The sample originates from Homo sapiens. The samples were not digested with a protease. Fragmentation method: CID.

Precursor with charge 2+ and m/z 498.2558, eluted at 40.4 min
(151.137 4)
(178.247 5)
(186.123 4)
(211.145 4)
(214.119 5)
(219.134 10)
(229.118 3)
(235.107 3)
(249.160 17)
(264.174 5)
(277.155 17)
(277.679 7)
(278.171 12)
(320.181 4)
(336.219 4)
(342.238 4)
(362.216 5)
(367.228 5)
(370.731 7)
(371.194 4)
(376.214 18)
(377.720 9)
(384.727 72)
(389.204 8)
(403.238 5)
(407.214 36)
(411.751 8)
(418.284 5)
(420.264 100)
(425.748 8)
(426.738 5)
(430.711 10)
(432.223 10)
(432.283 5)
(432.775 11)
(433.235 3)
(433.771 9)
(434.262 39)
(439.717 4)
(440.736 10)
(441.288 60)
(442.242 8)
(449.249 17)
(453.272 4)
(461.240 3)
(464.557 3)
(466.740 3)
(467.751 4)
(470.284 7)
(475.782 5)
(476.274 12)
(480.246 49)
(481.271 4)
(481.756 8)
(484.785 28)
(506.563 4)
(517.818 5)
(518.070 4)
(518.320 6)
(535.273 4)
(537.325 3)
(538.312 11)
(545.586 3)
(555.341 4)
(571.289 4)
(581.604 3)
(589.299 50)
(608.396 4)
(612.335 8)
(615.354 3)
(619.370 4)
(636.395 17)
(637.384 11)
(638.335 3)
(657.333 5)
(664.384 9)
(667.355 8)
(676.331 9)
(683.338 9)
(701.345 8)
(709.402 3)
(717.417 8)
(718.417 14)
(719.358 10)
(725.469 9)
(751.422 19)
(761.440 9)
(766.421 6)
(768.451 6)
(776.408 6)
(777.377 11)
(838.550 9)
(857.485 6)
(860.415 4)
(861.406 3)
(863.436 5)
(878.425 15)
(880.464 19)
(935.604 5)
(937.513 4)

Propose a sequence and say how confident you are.
YLPSQSTTV
Certainty: very high

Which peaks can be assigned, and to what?
219.134 = y2, 320.181 = y3, 407.214 = y4, 535.273 = y5, 719.358 = y7, 277.155 = b2, 461.240 = b4, 589.299 = b5, 676.331 = b6, 777.377 = b7, 878.425 = b8, 389.204 = y4-H2O, 701.345 = y7-H2O, 571.289 = b5-H2O, 860.415 = b8-H2O, 861.406 = b8-NH3, 249.160 = a2